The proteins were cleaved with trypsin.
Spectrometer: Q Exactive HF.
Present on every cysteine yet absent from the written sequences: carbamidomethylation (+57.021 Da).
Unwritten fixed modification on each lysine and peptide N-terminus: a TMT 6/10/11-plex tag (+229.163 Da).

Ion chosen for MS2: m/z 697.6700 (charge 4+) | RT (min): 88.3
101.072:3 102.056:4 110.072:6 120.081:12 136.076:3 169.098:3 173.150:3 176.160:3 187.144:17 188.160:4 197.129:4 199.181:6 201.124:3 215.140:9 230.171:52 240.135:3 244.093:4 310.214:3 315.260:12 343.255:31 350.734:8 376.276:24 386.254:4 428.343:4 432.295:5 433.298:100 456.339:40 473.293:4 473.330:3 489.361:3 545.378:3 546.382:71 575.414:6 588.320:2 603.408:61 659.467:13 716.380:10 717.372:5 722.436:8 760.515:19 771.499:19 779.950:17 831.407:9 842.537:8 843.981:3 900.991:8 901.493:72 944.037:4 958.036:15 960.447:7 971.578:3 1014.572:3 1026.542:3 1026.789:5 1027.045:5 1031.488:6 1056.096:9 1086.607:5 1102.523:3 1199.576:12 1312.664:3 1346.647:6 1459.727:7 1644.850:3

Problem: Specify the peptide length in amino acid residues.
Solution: It contains 19 residues.

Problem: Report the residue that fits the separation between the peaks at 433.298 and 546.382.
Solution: The match is leucine or isoleucine (L/I): gap 113.084, residue mass 113.084.

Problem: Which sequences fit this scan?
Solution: IIFPAAEDKDQDLITIIGK [near certain]

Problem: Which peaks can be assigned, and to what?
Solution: 376.276 [y1]; 433.298 [y2]; 546.382 [y3]; 659.467 [y4]; 760.515 [y5]; 343.255 [b1]; 456.339 [b2]; 603.408 [b3]; 771.499 [b5]; 842.537 [b6]; 971.578 [b7]; 1086.607 [b8]; 722.436 [b9^2+]; 779.950 [b10^2+]; 843.981 [b11^2+]; 901.493 [b12^2+]; 958.036 [b13^2+]; 1014.572 [b14^2+]; 1056.096 [b15-H2O^2+]; 315.260 [a1]; 428.343 [a2]; 575.414 [a3]; 169.098 [internal-PA]; 187.144 [internal-IT-CO]; 197.129 [internal-IT-H2O]; 215.140 [internal-IT]; 240.135 [internal-PAA]; 244.093 [internal-DQ]; 473.293 [internal-DK]; 588.320 [internal-DKD]; 716.380 [internal-DKDQ]; 101.072 [Q immonium]; 102.056 [E immonium]; 120.081 [F immonium]; 230.171 [whole tag]

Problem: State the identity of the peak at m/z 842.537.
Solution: What appears at m/z 842.537 is b6, namely the first 6 residues (IIFPAA), charge 1+.

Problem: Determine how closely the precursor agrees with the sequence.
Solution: By calculation the m/z is 697.6673, which means an error of +3.8 ppm.

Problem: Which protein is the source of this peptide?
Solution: Vigilin (Hdlbp, Q8VDJ3), residues 761 to 779.

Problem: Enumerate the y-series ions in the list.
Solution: y1, y2, y3, y4 and y5.